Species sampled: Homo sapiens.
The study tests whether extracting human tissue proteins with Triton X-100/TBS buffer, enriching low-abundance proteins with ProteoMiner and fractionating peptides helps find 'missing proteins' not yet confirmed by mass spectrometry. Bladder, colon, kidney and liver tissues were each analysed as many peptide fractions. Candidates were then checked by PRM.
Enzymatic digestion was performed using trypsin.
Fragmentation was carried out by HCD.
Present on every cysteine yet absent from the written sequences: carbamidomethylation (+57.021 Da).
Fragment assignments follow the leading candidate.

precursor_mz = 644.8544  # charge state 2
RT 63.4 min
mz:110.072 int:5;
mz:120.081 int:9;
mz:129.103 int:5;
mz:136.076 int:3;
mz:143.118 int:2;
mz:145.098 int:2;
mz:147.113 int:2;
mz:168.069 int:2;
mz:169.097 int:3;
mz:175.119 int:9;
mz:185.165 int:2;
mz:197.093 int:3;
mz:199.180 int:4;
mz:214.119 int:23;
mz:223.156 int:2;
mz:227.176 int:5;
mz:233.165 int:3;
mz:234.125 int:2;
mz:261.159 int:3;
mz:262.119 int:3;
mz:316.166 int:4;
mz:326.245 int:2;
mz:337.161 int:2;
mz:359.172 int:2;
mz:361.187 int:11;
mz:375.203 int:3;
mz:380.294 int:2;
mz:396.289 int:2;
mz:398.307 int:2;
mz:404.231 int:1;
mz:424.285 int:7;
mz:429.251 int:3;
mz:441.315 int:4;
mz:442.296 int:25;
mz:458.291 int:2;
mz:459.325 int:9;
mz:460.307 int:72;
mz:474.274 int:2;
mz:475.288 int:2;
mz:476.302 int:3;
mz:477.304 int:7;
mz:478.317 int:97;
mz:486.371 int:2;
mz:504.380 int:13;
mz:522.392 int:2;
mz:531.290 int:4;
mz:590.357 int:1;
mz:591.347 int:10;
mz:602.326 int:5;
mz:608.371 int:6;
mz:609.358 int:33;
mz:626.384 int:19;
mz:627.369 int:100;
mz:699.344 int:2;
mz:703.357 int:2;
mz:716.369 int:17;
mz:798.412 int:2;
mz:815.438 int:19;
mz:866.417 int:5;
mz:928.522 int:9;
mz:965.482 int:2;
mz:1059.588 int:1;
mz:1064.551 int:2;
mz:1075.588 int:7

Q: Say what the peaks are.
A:
175.12  y1 +R
531.29  y5
602.33  y6 +A
716.37  y7 +N
815.44  y8 +V
928.52  y9 +L
1075.59  y10 +F
214.12  b2 +VN
361.19  b3 +F
474.27  b4 +L
699.34  y7-NH3
798.41  y8-NH3
197.09  b2-NH3
120.08  immonium F

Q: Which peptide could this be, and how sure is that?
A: VNFLVNAAGIN[+0.9840]R (99%)

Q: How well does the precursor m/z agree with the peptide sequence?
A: The theoretical m/z is 644.8540, which gives an error of +0.6 ppm.